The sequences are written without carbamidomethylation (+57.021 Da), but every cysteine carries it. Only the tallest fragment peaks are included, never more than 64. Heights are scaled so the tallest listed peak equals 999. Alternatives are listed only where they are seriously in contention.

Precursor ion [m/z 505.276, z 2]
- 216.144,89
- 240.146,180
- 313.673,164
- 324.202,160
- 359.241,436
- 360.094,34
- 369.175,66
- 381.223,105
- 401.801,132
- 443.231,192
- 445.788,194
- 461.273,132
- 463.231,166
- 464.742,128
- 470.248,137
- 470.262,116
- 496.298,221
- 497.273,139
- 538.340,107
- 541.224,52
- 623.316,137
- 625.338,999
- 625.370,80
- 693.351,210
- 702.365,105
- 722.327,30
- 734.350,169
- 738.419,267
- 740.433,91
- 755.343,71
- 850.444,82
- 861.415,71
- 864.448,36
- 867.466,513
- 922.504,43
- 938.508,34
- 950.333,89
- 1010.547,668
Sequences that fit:
- AAEIEHAIR (99%)
Modifications: none
Formula: C43H72N14O14
Matched intensity: 38%
Bond coverage: 6 of 8
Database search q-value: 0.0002
Protein: Type I restriction enzyme endonuclease subunit (hsdR, Q578W6)
Position in protein: 833-841
Neutral mass: 1008.537 Da
Assignments:
- 625.338: y5
- 867.466: y7
- 359.241: y3
- 738.419: y6
- 496.298: y4
- 850.444: y7-NH3
- 938.508: y8

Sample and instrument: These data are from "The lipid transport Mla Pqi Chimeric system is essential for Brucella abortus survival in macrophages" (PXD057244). The biological source of the sample is Brucella abortus. Experimental condition: material: cell lysate; extract: Strep-tag affinity pull-down of MpcA (MagStrep XT beads). For digestion, trypsin was used. Instrument for these spectra: timsTOF Pro.